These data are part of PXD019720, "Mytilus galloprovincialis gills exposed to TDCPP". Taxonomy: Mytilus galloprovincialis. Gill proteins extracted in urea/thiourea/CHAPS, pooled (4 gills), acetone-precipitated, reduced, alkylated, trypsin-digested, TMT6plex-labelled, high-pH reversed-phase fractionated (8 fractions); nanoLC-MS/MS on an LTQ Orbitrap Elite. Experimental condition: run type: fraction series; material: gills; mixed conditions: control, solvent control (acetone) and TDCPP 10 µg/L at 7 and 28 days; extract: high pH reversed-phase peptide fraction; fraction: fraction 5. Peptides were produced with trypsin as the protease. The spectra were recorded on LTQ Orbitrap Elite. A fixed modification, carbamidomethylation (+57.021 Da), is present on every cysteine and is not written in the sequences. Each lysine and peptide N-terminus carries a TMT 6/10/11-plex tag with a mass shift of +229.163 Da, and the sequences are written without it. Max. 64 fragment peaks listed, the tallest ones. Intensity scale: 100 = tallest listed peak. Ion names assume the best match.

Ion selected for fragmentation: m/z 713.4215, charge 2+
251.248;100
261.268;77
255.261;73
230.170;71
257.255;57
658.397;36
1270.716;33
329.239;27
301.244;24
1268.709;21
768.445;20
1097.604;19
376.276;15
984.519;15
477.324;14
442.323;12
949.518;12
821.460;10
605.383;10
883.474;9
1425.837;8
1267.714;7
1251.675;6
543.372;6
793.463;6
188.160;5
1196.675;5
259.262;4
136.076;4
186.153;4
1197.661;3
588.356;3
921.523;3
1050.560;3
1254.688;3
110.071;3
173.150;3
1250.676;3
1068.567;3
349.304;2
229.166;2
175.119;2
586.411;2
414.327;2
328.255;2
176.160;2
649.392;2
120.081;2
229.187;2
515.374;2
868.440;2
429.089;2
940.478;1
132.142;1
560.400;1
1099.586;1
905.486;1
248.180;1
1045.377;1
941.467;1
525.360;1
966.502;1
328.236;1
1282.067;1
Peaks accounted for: 376.276 y1 +K; 477.324 y2 +T; 605.383 y3 +Q; 768.445 y4 +Y; 883.474 y5 +D; 984.519 y6 +T; 1097.604 y7 +L; 329.239 b1 +V; 442.323 b2 +L; 543.372 b3 +T; 658.397 b4 +D; 821.460 b5 +Y; 949.518 b6 +Q; 1050.560 b7 +T; 588.356 y3-NH3; 966.502 y6-H2O; 525.360 b3-H2O; 301.244 a1; 414.327 a2; 515.374 a3; 793.463 a5; 921.523 a6; 1425.837 p; 136.076 immonium Y; 230.170 cleaved tag
ID: VLTDYQTK
How sure: 99%
Mods: only the fixed ones
Molecular formula: C59[13C]8H110N12[15N]2O19
Theoretical neutral mass: 1424.8281 Da
Precursor mass error: +0.3 ppm
Share of listed intensity explained: 43%
Bonds covered: 7 of 7
Protein: DUF4476 domain-containing protein (MGAL_10B066560, A0A8B6H7A5)
Residues: 99-106
Protein's organism: Mytilus galloprovincialis
Residues the ladder does not order: none